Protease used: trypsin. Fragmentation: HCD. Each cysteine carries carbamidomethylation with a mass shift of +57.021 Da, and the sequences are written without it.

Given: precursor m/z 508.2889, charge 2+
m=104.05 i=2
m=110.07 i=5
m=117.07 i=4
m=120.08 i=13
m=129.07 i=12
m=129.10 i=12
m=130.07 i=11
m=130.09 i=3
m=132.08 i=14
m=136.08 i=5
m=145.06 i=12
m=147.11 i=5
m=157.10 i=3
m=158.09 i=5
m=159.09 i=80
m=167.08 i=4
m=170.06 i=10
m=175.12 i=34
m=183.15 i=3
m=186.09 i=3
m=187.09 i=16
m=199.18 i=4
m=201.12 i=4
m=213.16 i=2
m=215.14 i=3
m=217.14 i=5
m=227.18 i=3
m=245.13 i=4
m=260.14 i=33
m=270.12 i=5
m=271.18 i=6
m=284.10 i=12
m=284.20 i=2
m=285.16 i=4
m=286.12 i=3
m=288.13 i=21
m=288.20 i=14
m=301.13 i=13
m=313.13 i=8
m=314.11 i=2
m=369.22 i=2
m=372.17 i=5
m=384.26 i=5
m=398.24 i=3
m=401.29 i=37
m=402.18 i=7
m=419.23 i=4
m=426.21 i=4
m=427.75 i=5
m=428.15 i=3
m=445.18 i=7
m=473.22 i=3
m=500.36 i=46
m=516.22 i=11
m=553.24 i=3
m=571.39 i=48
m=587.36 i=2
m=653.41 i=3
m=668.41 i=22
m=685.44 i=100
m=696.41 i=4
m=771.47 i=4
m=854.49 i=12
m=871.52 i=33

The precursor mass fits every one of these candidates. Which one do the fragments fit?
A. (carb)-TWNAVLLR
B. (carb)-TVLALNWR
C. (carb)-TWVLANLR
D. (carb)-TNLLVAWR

Final answer: A, (carb)-TWNAVLLR. How many b and y ions does each candidate match? 10 for A, 3 for B, 5 for C and 3 for D.

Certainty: 99%
Fragment matches:
m/z 117.07: a1
m/z 145.06: b1
m/z 158.09: y1-NH3
m/z 159.09: imm. W
m/z 175.12: y1
m/z 186.09: internal NA
m/z 199.18: internal LL-CO
m/z 213.16: internal VL
m/z 227.18: internal LL
m/z 271.18: y2-NH3
m/z 284.20: internal AVL
m/z 285.16: internal NAV
m/z 288.20: y2
m/z 301.13: internal WN
m/z 313.13: b2-H2O
m/z 372.17: internal WNA
m/z 384.26: y3-NH3
m/z 398.24: internal NAVL
m/z 401.29: y3
m/z 427.75: y7-NH3^2
m/z 428.15: b3-NH3
m/z 445.18: b3
m/z 500.36: y4
m/z 516.22: b4
m/z 571.39: y5
m/z 668.41: y6-NH3
m/z 685.44: y6
m/z 854.49: y7-NH3
m/z 871.52: y7